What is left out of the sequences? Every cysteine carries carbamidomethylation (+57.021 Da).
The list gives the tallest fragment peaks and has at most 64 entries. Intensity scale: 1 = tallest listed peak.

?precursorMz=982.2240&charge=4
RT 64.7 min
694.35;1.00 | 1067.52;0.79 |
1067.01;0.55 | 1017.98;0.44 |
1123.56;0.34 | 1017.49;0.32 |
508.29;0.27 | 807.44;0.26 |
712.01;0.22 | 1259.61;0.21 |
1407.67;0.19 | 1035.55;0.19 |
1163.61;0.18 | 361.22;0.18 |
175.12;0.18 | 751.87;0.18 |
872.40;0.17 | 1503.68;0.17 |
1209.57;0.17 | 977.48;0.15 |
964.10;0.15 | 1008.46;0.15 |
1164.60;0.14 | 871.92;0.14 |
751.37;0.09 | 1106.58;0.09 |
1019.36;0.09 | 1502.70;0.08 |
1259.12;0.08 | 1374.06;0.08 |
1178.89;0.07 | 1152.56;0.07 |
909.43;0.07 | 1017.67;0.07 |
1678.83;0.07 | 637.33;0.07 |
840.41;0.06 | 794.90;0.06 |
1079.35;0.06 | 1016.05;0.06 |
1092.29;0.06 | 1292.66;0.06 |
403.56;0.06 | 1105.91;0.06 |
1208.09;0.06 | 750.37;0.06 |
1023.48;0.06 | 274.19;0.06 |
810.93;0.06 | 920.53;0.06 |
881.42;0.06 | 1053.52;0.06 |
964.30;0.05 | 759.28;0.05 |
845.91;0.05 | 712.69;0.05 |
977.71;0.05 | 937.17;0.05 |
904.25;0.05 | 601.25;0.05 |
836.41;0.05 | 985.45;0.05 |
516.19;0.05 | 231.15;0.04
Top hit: [+42.0106]-AFGINTDSLYHELSTAGSEVIGDVDEGADLLGEFSVR [very likely, 90%]
Theoretical neutral mass: 3924.8541 Da
Error: +3.2 ppm
Intensity explained: 33%
Cleavages seen: 13 of 36
Species: Homo sapiens
Neutral mass: 3924.867 Da
Matched peaks: 175.12 (y1), 274.19 (y2), 361.22 (y3), 508.29 (y4), 637.33 (y5), 694.35 (y6), 807.44 (y7), 920.53 (y8), 977.71 (parent-H2O(4+)), 1035.55 (y9), 1106.58 (y10), 1163.61 (y11), 1259.61 (y25-H2O(2+)), 1292.66 (y12), 1407.67 (y13)

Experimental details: Sample from Homo sapiens. Digestion: trypsin. Method used for fragmentation: HCD.